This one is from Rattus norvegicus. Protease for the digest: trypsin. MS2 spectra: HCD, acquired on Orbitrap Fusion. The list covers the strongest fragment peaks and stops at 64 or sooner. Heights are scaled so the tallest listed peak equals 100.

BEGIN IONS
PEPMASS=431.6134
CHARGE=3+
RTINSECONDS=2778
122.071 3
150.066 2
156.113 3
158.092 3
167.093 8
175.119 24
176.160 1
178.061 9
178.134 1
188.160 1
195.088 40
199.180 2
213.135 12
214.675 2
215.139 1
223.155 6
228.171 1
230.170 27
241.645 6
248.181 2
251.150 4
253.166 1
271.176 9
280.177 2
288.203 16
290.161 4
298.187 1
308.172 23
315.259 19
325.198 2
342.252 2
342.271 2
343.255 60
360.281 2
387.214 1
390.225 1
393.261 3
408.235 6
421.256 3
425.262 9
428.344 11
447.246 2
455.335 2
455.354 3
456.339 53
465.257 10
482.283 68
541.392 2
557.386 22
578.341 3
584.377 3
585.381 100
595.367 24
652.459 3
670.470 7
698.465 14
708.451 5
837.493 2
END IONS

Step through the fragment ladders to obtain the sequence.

With a charge of 3+, the precursor at m/z 431.6134 amounts to 1291.818 Da as a neutral molecule.

With water plus a proton (19.018) as the starting point, the y ladder from the C-terminus reads:
y1 175.119: +156.101 = R
y2 288.203: +113.084 = L/I
y3 425.262: +137.059 = H
y4 482.283: +57.021 = G
y5 595.367: +113.084 = L/I
y6 708.451: +113.084 = L/I
y7 837.493: +129.042 = E
Step from the final y ion to the whole peptide (MH+): 455.33 = possibly L/I + L/I, after taking off the terminal +229.16

b-ion ladder, read starting at the N-terminus, from a single proton (1.007):
b1 343.255: +342.248 = L/I with the terminal +229.16
b2 456.339: +113.084 = L/I
b3 585.381: +129.042 = E
b4 698.465: +113.084 = L/I

Calculated mass 1291.818 Da; matched peptide [+229.1629]-LIELIGHIR. The steps do not tell L from I, so the letters chosen there are not shown by the ladders.

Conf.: confident
Fragment ions: y1 175.12 | y2 288.20 | y3 425.26 | y3 2+ 213.14 | y4 482.28 | y4 2+ 241.65 | y5 595.37 | y5 2+ 298.19 | y6 708.45 | y7 837.49 | b1 343.26 | b2 456.34 | b3 585.38 | b4 698.47 | y1-NH3 158.09 | y2-NH3 271.18 | y3-NH3 408.24 | y4-NH3 465.26 | y5-NH3 578.34 | a1 315.26 | a2 428.34 | a3 557.39 | a4 670.47 | internal-GH-CO 167.09 | internal-GH 195.09 | internal-HI-CO 223.16 | internal-HI 251.15 | internal-IGH 308.17 | internal-LIGH 421.26 | cleaved tag 230.17